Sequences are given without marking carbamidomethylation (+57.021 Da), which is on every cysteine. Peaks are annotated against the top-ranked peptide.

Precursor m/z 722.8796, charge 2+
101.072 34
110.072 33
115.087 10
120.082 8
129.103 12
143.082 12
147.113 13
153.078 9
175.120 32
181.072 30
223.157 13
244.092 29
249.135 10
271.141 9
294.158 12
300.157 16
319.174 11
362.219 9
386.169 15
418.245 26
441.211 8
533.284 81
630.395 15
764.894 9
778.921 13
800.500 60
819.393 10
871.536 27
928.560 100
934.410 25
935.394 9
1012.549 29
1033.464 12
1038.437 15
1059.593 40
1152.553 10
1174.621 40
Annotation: {"y1 +R": 175.120, "y3 +GS": 319.174, "y4 +V": 418.245, "y6 +LV": 630.395, "y8 +GL": 800.500, "y9 +A": 871.536, "y10 +G": 928.560, "y11 +M": 1059.593, "y12 +D": 1174.621, "b2 +AA": 143.082, "b3 +Q": 271.141, "b4 +D": 386.169, "a2": 115.087, "internal QD": 244.092, "imm(Q)": 101.072}
Peptide call: AAQDMGAGLLVVGSR 0.99
PTMs: none
Molecular formula: C60H105N19O20S
Calculated mass: 1443.7504 Da
Precursor error: -4.0 ppm
Intensity explained: 54%
Cleavages seen: 10 of 14
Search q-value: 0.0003
Neutral mass: 1443.745 Da

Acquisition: The sample was digested using trypsin. Recorded on Q Exactive.